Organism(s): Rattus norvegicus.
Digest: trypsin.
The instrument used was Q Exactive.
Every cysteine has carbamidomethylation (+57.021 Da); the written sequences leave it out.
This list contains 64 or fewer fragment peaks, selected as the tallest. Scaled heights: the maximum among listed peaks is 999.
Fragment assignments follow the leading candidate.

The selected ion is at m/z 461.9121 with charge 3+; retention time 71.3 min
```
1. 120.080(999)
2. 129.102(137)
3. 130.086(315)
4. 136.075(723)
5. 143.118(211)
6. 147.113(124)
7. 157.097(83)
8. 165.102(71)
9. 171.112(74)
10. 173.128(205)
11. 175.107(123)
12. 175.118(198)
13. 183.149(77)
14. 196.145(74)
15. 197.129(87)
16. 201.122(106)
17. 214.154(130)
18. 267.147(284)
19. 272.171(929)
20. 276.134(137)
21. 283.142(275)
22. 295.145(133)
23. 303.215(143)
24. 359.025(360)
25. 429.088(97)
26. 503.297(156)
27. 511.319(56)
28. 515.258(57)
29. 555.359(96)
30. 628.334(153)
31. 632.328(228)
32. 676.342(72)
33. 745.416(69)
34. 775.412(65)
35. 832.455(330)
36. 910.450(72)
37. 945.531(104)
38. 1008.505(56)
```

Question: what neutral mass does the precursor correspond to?
1382.714 Da [(m/z − 1.00728) × 3].

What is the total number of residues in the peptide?
Its length is 11 residues.

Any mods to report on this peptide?
Modifications to report: none.

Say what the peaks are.
120.080 is imm(F); 136.075 is imm(Y); 173.128 is int. IS-CO; 175.118 is y1; 201.122 is int. IS; 276.134 is int. FQ; 283.142 is a2; 303.215 is y2; 503.297 is y4; 632.328 is y5; 745.416 is y6; 832.455 is y7; 945.531 is y8

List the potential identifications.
{"YFQISLEAEKR": "99%"}

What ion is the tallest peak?
The peak at m/z 120.080 belongs to imm(F), i.e. the immonium ion of phenylalanine.